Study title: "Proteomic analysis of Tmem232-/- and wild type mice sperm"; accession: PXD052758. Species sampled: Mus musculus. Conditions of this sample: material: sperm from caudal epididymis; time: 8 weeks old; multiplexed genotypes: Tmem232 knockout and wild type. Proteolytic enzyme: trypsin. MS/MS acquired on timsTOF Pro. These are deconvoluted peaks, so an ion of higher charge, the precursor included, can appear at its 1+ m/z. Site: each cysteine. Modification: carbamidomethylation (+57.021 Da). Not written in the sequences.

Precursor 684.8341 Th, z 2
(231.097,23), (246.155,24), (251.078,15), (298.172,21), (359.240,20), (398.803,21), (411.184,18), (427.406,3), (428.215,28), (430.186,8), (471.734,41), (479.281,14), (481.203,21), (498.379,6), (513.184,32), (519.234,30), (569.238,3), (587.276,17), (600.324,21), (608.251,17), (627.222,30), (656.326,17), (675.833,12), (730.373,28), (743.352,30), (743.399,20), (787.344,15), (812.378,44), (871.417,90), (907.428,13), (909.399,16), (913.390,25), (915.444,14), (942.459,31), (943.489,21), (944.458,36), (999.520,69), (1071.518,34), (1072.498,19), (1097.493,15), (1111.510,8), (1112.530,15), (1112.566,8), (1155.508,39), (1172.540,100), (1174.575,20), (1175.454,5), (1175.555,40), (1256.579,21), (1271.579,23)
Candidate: PVTEAQSCHLAR - 99%
Theoretical neutral mass: 1367.6616 Da; Precursor mass error: -5.8 ppm; Explained intensity: 41%; Cleavages seen: 8 of 11; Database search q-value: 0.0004; Species: Mus musculus
Ions assigned: y2 at 246.155, b3 at 298.172, y3 at 359.240, y8(2+) at 471.734, y4-NH3 at 479.281, QSCH internal at 513.184, y5 at 656.326, precursor-H2O(2+) at 675.833, y6 at 743.352, y7 at 871.417, y8 at 942.459, y9 at 1071.518, y10-NH3 at 1155.508, y10 at 1172.540